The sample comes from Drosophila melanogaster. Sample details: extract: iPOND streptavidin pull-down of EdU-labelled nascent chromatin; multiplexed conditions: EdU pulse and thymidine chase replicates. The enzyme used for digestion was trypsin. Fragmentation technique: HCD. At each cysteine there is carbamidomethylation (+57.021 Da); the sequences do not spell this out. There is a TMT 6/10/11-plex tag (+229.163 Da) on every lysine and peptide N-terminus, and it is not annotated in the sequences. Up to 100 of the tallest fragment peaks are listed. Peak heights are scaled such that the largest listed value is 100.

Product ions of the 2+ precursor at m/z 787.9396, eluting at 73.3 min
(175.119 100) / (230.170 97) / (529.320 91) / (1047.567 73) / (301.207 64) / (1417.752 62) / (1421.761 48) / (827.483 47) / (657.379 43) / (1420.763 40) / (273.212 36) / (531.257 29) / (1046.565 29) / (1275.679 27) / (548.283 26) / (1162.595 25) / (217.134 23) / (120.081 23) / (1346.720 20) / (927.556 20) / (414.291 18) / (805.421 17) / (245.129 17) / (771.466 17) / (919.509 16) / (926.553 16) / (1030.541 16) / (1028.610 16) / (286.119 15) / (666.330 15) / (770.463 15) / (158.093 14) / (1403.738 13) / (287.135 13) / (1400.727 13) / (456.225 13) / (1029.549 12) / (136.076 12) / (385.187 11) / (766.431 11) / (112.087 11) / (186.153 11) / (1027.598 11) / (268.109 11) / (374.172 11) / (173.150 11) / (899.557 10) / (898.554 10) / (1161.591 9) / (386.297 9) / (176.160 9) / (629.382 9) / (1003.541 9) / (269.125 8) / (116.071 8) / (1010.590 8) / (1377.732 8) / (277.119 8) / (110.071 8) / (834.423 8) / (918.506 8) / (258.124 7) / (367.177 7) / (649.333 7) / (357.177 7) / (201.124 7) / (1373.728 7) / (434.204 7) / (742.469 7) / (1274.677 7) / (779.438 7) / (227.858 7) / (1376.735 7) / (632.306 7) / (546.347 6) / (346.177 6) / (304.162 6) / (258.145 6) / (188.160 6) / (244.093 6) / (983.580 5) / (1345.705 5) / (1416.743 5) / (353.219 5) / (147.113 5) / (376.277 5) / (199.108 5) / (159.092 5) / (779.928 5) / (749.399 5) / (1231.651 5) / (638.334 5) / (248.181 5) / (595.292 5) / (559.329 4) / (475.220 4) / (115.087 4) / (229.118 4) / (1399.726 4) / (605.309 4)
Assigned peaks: {"y1 +R": 175.119, "y2 +E": 304.162, "y4 +PF": 548.283, "y5 +T": 649.333, "y7 +GV": 805.421, "y8 +L": 918.506, "y9 +Q": 1046.565, "y10 +D": 1161.591, "y11 +L": 1274.677, "b1 +A": 301.207, "b2 +L": 414.291, "b3 +D": 529.320, "b4 +Q": 657.379, "b5 +L": 770.463, "b6 +G": 827.483, "b7 +V": 926.553, "b8 +T": 1027.598, "y1-NH3": 158.093, "y2-NH3": 287.135, "y3-NH3": 434.204, "y4-NH3": 531.257, "y5-NH3": 632.306, "a1": 273.212, "a2": 386.297, "a4": 629.382, "a5": 742.469, "a7": 898.554, "TP internal": 199.108, "VT internal": 201.124, "PF-CO internal": 217.134, "LD internal": 229.118, "DQ internal": 244.093, "PF internal": 245.129, "GVT internal": 258.145, "FE internal": 277.119, "TPF internal": 346.177, "LDQ internal": 357.177, "PFE internal": 374.172, "TPFE internal": 475.220, "immonium R-NH3": 112.087, "immonium F": 120.081, "whole tag": 230.170, "a7 13C": 899.557}
Proposed peptides:
1. ALDQLGVTPFER (secure, 99%)
Modified residues: only the fixed ones | Chemical formula: C68[13C]4H116N17[15N]O21 | Theoretical neutral mass: 1573.8667 Da | Precursor error: -1.3 ppm | Intensity explained: 55% | Backbone bonds with an ion: 10 of 11 | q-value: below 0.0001 | Protein: RH47216p (CG10220, A1Z9W2) | Protein positions: 76-87 | Species: Drosophila melanogaster